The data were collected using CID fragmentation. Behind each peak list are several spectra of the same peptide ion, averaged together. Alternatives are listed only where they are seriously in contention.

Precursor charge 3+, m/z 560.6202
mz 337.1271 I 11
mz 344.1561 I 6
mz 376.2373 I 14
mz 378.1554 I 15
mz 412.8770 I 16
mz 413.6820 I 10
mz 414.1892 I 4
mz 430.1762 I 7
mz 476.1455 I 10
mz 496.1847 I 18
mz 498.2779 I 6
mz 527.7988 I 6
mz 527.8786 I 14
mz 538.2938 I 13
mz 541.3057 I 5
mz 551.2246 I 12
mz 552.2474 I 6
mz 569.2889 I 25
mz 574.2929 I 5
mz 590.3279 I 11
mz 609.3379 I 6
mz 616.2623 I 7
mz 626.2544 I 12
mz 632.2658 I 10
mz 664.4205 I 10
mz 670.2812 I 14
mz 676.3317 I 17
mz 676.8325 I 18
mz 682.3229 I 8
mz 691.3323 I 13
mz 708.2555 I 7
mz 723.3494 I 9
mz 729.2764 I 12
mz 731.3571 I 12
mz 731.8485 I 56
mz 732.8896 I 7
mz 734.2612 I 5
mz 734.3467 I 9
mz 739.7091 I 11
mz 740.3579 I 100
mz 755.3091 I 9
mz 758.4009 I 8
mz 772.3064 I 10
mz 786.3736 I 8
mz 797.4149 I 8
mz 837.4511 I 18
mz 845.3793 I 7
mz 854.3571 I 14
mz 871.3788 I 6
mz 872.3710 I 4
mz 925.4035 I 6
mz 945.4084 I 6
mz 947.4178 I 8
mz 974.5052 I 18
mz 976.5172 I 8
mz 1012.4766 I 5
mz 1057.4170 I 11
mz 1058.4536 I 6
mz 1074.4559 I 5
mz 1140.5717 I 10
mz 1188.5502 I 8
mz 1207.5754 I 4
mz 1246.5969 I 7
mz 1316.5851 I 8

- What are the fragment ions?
  y4 = 538.2938, y5 +A = 609.3379, y7 +EV = 837.4511, y8 +H = 974.5052, y9^2+ +Y = 569.2889, y11^2+ +DV = 676.3317, y12^2+ +Q = 740.3579, y12-H2O^2+ = 731.3571, y12-NH3^2+ = 731.8485, b7-NH3^2+ = 413.6820, b7-NH3^2+ isotope = 414.1892, y11^2+ isotope = 676.8325

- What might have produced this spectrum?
  SIQDVYHEVAMLFK
P(correct): 99%

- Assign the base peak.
  The peak at m/z 740.3579 is assigned to y12^2+, which represents the last 12 residues (QDVYHEVAMLFK), charge 2+.

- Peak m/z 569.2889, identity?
  m/z 569.2889: y9^2+, the last 9 residues (YHEVAMLFK), charge 2+.

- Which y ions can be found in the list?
  y4, y5, y7, y8, y9, y11 and y12.